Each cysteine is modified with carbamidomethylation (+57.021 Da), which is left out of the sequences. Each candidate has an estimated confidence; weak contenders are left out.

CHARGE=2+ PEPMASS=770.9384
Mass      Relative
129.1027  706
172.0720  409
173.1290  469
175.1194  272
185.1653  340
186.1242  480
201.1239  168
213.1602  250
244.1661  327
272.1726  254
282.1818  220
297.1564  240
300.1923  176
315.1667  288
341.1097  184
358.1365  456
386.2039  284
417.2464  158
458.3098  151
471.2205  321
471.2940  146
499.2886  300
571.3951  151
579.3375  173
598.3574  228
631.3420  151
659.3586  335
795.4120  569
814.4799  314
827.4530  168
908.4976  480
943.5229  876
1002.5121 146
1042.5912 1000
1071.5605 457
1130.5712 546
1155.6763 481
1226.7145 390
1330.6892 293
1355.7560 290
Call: GKEALVENEIAVLR
Match probability: 0.99
Other possibilities: none found
Theoretical neutral mass: 1539.8621 Da | Precursor error: +0.1 ppm | Matched intensity: 47% | Taxon: Homo sapiens
Annotation:
mz,ion
175.1194,y1
185.1653,int. LV-CO
186.1242,b2
213.1602,int. LV
297.1564,b3-H2O
315.1667,b3
386.2039,b4
458.3098,y4
471.2940,a5
499.2886,b5
571.3951,y5
598.3574,b6
814.4799,y7
943.5229,y8
1042.5912,y9
1155.6763,y10
1226.7145,y11
1355.7560,y12

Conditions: The biological source of the sample is Homo sapiens. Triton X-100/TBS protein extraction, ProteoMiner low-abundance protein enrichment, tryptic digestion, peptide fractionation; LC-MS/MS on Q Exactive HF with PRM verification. The sample: material: bladder tissue; method: LC-MS/MS, Q Exactive HF. The digesting enzyme was trypsin. Which fragmentation method? HCD.